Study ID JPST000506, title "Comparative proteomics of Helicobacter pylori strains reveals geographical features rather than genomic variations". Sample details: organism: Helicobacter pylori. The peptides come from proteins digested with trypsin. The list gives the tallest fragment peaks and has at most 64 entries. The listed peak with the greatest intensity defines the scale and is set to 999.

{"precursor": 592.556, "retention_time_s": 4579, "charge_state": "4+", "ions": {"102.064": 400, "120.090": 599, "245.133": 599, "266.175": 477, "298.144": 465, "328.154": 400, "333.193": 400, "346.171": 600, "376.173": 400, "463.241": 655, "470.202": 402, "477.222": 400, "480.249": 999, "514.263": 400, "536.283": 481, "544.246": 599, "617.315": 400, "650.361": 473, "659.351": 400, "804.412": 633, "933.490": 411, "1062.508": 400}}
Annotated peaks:
ion	m/z
y3 +GTR	333.193
y4 +F	480.249
y6 +GI	650.361
y9 +EGP	933.490
y10 +E	1062.508
b3 +TPF	346.171
b4 +M	477.222
Possible peptides:
1. TPFMLSVLLTSDEEGPGIFGTR (90%)
Modifications: none
Elemental formula: C106H167N25O34S
Backbone bonds with an ion: 7 of 21
Order not shown by the fragments: T1-F3, L5-D12, E14-P16, G17-I18, G20-R22